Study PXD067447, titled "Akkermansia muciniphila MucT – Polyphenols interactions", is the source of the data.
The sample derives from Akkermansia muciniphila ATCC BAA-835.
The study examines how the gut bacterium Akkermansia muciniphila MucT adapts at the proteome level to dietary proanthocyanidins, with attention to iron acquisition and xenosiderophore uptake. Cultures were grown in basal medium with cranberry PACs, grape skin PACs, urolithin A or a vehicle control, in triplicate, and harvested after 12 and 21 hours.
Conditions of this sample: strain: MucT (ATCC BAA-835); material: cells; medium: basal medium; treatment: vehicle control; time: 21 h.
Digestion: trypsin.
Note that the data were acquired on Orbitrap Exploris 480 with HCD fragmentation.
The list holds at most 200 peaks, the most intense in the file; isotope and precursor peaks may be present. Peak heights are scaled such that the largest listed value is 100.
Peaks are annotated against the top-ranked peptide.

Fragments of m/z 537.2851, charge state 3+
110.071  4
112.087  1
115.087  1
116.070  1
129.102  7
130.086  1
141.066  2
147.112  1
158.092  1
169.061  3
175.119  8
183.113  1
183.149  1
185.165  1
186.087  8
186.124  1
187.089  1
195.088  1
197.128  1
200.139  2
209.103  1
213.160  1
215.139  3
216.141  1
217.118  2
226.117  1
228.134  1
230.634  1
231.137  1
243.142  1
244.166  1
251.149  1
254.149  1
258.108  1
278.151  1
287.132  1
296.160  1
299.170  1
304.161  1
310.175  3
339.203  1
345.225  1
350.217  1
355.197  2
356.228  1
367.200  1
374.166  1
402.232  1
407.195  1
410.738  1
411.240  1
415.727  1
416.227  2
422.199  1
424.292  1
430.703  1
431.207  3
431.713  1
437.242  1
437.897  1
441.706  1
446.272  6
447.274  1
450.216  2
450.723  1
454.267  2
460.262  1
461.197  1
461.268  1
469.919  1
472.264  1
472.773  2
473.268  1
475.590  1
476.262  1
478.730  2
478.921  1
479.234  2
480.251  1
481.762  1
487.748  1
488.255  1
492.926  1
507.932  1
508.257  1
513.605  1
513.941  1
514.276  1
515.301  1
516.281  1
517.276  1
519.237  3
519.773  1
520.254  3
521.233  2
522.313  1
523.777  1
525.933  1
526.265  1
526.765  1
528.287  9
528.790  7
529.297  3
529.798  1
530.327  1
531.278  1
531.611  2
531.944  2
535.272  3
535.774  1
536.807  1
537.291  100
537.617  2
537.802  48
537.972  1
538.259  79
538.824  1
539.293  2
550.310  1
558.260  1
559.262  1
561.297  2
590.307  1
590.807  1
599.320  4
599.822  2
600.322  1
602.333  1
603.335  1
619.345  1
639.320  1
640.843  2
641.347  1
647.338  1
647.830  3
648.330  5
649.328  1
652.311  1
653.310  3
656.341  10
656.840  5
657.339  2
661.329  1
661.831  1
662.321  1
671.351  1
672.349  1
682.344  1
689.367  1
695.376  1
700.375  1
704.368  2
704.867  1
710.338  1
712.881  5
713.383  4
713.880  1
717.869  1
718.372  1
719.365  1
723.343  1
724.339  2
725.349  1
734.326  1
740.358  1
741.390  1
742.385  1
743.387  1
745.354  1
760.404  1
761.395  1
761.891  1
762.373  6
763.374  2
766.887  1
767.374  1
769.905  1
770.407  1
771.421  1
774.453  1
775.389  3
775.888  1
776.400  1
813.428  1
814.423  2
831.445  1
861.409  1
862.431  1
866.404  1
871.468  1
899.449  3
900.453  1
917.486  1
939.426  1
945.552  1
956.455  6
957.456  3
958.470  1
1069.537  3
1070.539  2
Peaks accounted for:
175.119 y1
345.225 y3
446.272 y4
561.297 y5
648.330 y6
762.373 y7
450.216 y8++
956.455 y9
478.730 y9++
1069.537 y10
535.272 y10++
599.320 y11++
656.341 y12++
437.897 y12+++
712.881 y13++
475.590 y13+++
769.905 y14++
513.605 y14+++
186.087 b2
299.170 b3
481.762 b9++
661.831 b13++
441.706 y8-NH3++
939.426 y9-NH3
590.807 y11-NH3++
647.338 y12-H2O++
647.830 y12-NH3++
704.368 y13-NH3++
761.395 y14-NH3++
169.061 b2-NH3
831.445 b8-NH3
416.227 b8-NH3++
653.310 b13-NH3++
158.092 a2
531.278 prec-H2O+++
531.611 prec-NH3+++
195.088 GH internal
200.139 NI-CO internal
228.134 NI internal
356.228 INK internal
110.071 H immonium
112.087 R-NH3 immonium
187.089 b2 13C
447.274 y4 13C
479.234 y9++ 13C
513.941 y14+++ 13C
514.276 y14+++ 13C2
531.944 prec-NH3+++ 13C
535.774 y10++ 13C
599.822 y11++ 13C
600.322 y11++ 13C2
649.328 y6 13C
656.840 y12++ 13C
657.339 y12++ 13C2
704.867 y13-NH3++ 13C
713.383 y13++ 13C
713.880 y13++ 13C2
761.891 y14-NH3++ 13C
763.374 y7 13C
770.407 y14++ 13C
957.456 y9 13C
1070.539 y10 13C
Possible sequences: {"ANINKLGHNSDTGIR": "99%"}
Modifications: none
Molecular formula: C66H112N24O23
Precursor mass error: +0.2 ppm
Matched intensity: 27%
Cleavages seen: 14 of 14
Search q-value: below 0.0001
Protein match: AI-2E family transporter (Amuc_0719, B2UQ21)
Measured neutral mass: 1608.833 Da
Order not fixed by the main ion series: none